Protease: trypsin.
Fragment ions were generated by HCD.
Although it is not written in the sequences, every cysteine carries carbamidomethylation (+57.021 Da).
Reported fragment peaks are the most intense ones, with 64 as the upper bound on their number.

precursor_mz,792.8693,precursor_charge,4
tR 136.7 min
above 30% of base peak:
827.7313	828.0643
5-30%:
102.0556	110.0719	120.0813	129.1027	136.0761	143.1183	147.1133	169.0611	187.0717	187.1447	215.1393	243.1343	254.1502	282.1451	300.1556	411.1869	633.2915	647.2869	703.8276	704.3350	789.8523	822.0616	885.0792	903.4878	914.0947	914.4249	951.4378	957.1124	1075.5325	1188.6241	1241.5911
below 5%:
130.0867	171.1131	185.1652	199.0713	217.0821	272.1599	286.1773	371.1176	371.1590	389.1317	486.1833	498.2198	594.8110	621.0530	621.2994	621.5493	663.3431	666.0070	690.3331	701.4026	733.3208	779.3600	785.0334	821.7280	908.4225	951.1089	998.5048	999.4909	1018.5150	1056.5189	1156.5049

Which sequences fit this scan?
EGIESGDPGTDDGRFYFHLGDAMQRVGNK, very high, 99%

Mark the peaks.
147.1133: y1+ | 701.4026: y6+ | 903.4878: y8+ | 1018.5150: y9+ | 1075.5325: y10+ | 1188.6241: y11+ | 594.8110: y11++ | 663.3431: y12++ | 998.5048: y17++ | 666.0070: y17+++ | 827.7313: y22+++ | 885.0792: y24+++ | 914.0947: y25+++ | 957.1124: y26+++ | 187.0717: b2+ | 300.1556: b3+ | 951.1089: b26+++ | 129.1027: y1-H2O+ | 130.0867: y1-NH3+ | 169.0611: b2-H2O+ | 282.1451: b3-H2O+ | 411.1869: b4-H2O+ | 498.2198: b5-H2O+ | 102.0556: a1+ | 272.1599: a3+ | 143.1183: internal-GI-CO | 171.1131: internal-GI | 199.0713: internal-ES-H2O | 215.1393: internal-IE-CO | 217.0821: internal-ES | 243.1343: internal-IE | 371.1590: internal-DPGT | 389.1317: internal-ESGD | 486.1833: internal-PGTDD | 110.0719: immonium H | 120.0813: immonium F | 136.0761: immonium Y | 828.0643: y22+++ isotope | 914.4249: y25+++ isotope | 951.4378: b26+++ isotope

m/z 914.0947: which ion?
The signal at m/z 914.0947 corresponds to y25+++, namely the last 25 residues (SGDPGTDDGRFYFHLGDAMQRVGNK), charge 3+.

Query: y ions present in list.
y1, y6, y8, y9, y10, y11, y12, y17, y22, y24, y25 and y26.

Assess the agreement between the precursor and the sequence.
Error in ppm: +3.6 (calculated m/z 792.8664).

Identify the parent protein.
Aspartyl/asparaginyl beta-hydroxylase (ASPH, Q12797), residues 513 to 541.